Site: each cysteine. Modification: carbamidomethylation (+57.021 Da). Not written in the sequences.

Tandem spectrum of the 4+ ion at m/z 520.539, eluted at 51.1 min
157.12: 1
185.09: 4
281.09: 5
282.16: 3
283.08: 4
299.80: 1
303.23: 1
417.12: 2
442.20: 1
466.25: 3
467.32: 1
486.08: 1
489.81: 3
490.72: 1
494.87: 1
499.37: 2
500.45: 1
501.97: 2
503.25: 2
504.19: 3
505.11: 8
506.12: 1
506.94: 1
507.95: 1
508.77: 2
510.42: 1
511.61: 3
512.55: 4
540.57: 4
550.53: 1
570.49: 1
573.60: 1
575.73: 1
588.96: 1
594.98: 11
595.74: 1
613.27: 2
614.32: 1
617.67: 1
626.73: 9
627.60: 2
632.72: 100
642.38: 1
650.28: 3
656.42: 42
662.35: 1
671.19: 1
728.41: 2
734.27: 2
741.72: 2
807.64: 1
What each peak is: y3 +YQR 466.25, y4 +F 613.27, y13³⁺ 540.57, y14³⁺ +Y 594.98, y15³⁺ +L 632.72, y16³⁺ +A 656.42, b2 +LA 185.09, y4+i 614.32
Sequences that fit:
  LALYHSQTKPLVDFYQR [confident, 99%]
Chemical formula: C97H147N25O26; Monoisotopic mass: 2078.0949 Da; Backbone bonds with an ion: 6 of 16

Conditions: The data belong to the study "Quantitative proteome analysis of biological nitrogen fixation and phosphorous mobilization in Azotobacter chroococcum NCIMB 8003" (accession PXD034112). Recorded for this sample: organism: Azotobacter chroococcum; strain: NCIMB 8003; material: cells. Protease: trypsin. These are CID spectra acquired on Orbitrap Fusion. Low-resolution MS/MS; allow 0.5 m/z on fragment masses.